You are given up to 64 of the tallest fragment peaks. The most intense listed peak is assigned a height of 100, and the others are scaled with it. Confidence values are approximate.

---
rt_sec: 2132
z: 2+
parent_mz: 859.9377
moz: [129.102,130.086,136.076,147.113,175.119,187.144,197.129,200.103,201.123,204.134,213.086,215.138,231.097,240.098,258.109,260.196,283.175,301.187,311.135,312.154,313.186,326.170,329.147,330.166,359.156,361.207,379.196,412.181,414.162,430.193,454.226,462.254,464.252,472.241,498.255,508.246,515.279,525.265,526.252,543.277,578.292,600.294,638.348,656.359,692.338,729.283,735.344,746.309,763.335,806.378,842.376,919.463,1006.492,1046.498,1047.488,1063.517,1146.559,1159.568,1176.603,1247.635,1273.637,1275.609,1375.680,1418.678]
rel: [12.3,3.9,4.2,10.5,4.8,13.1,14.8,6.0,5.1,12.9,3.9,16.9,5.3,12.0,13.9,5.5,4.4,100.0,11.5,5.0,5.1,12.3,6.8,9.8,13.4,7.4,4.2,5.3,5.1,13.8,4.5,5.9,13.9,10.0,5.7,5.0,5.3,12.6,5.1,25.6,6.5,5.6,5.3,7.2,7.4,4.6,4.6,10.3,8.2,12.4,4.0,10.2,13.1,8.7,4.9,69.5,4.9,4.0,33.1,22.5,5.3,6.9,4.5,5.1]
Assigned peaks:
147.113 y1 +K
204.134 y2 +G
301.187 y3 +P
464.252 y4 +Y
578.292 y5 +N
692.338 y6 +N
806.378 y7 +N
919.463 y8 +L
1006.492 y9 +S
1063.517 y10 +G
1176.603 y11 +L
1247.635 y12 +A
215.138 b2 +LT
472.241 b4 +EQ
543.277 b5 +A
656.359 b6 +L
1418.678 b13
129.102 y1-H2O
130.086 y1-NH3
283.175 y3-H2O
1046.498 y10-NH3
1159.568 y11-NH3
197.129 b2-H2O
326.170 b3-H2O
454.226 b4-H2O
525.265 b5-H2O
526.252 b5-NH3
638.348 b6-H2O
187.144 a2
515.279 a5
200.103 int(QA)
201.123 int(SL)
213.086 int(TE-H2O)
231.097 int(TE)
240.098 int(EQ-H2O)
258.109 int(EQ)
311.135 int(EQA-H2O)
313.186 int(QAL)
329.147 int(EQA)
359.156 int(TEQ)
430.193 int(TEQA)
136.076 Y immonium
Top candidate: LTEQALGSLNNNYPGK - secure, 99%
Modified residues: none | Elemental formula: C74H119N21O26 | Precursor error: -1.6 ppm | Matched intensity: 82% | Protein match: Mitochondrial-processing peptidase subunit beta (PSYICH_LOCUS8300, A0A9P0CSJ0) | Position in protein: 244-259 | Observed mass: 1717.861 Da | Order not fixed by the main ion series: L1-T2, E3-Q4

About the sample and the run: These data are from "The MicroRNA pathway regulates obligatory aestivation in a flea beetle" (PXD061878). The analysed material came from Psylliodes chrysocephalus. Sample details: material: whole body, adult females (pool of 4). Digestion: trypsin. Tandem mass spectra were obtained on Q Exactive by means of HCD fragmentation.